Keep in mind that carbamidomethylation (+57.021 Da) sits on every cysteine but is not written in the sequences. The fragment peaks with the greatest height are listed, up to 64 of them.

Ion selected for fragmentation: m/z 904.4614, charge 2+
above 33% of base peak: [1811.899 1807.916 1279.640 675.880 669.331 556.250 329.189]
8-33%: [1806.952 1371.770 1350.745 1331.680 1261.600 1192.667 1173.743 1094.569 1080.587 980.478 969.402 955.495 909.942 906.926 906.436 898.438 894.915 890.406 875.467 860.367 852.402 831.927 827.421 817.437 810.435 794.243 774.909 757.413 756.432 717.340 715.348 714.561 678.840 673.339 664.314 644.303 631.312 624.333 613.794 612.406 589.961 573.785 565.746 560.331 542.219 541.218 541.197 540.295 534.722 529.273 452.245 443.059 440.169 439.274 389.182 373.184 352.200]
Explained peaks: y(3) at 440.169; b(5) at 529.273; y(4) at 541.218; y(11)-18^2+ at 631.312; b(6) at 644.303; b(13)-18^2+ at 675.880; b(7) at 715.348; b(14)-18^2+ at 757.413; y(7) at 852.402; y(8) at 980.478; y(11) at 1279.640; b(13)-18 at 1350.745; p at 1807.916
Match: VGCVIDAIKPTLTYEE
Confidence: 0.85
Competing matches: nothing close
Precursor mass error: +0.5 ppm | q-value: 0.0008 | Source protein: Uncharacterized protein (CCNA_01026, A0A0H3C6A8) | Residues: 108-123 | Neutral mass: 1806.908 Da | Termini: one end was not made by the enzyme | Residues the ladder does not order: V1-I5, P10-L12, Y14-E16

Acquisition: Taxonomy: Caulobacter vibrioides NA1000. Sample conditions: strain: NA1000; medium: PYE. Digestion protease: trypsin. Instrument used: timsTOF Pro.